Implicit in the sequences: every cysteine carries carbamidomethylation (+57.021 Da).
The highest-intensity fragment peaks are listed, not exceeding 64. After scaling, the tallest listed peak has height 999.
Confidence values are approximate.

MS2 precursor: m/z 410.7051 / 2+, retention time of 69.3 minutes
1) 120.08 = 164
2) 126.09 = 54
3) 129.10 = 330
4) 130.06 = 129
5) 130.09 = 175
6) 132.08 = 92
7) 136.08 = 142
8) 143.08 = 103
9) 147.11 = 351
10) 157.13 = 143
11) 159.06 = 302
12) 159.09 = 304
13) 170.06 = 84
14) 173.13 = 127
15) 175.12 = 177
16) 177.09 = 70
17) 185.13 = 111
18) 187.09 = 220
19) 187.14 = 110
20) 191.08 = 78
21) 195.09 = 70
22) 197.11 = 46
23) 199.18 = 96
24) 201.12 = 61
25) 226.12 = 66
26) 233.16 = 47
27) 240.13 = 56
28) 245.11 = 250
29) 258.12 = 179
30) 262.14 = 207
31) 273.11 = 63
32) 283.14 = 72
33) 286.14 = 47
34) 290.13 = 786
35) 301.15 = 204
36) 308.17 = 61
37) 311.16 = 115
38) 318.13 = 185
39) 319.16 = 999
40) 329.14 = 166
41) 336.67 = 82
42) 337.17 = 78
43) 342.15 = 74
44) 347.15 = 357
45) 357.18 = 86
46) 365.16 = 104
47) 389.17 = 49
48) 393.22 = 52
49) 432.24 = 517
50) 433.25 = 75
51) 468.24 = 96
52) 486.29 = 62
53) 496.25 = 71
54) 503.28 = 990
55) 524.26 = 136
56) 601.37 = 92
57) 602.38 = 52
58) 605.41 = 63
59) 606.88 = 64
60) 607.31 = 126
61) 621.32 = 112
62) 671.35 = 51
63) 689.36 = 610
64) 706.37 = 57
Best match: MWALGDK (prob. 0.99)
PTMs: none | Elemental formula: C37H57N9O10S | Share of listed intensity explained: 58% | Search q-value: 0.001 | Neutral mass: 819.396 Da | Termini: one end was not made by the enzyme | Order taken from the database: none
Ion assignments: y1-H2O = 129.10, y1-NH3 = 130.09, y1 = 147.11, int AL-CO = 157.13, imm. W = 159.09, int AL = 185.13, y2-NH3 = 245.11, int WA = 258.12, y2 = 262.14, int LGD = 286.14, a2 = 290.13, b2 = 318.13, y3 = 319.16, y6-NH3++ = 336.67, int ALGD = 357.18, b3 = 389.17, y4 = 432.24, y5 = 503.28, y6-H2O = 671.35, y6 = 689.36

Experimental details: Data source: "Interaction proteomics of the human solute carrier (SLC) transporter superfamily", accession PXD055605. Species of origin: Homo sapiens. Recorded for this sample: strain: HEK 293 Jump In T-REx; material: cells; genotype: overexpression of strep-HA-tagged SLC15A3; treatment: doxycycline induction; dose: 1 µg/mL doxycycline; time: 24 h induction; medium: high-glucose DMEM with 10% FBS; extract: StrepTactin affinity purification. Protease: trypsin. The peptide ions were fragmented by HCD; the mass spectrometer was Q Exactive.